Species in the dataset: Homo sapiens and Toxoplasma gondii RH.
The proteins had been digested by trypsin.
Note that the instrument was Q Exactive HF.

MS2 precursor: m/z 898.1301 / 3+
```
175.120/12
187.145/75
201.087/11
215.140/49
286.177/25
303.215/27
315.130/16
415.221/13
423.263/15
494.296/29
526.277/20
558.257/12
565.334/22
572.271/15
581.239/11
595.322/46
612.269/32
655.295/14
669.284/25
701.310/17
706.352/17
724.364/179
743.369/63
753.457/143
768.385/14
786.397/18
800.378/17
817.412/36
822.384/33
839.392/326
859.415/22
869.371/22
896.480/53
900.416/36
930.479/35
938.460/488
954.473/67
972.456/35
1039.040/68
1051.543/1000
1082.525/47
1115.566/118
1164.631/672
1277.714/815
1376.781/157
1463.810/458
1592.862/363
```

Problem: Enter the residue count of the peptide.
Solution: It contains 24 residues.

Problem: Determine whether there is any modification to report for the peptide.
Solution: Modifications to report: none.

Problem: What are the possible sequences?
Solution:
  TLAENSGIDAQESVLILVDEYEKR: 0.99

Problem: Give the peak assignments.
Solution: y1 at 175.12; a2 at 187.15; AE internal at 201.09; b2 at 215.14; b3 at 286.18; y2 at 303.22; AEN internal at 315.13; b4 at 415.22; y8++ at 526.28; y4 at 595.32; y5-H2O at 706.35; y5 at 724.36; b8-H2O at 768.39; b8 at 786.40; y6 at 839.39; y15++ at 896.48; y7 at 938.46; y18++ at 1039.04; y8 at 1051.54; b11-H2O at 1082.53; y9 at 1164.63; y10 at 1277.71; y11 at 1376.78; y12 at 1463.81; y13 at 1592.86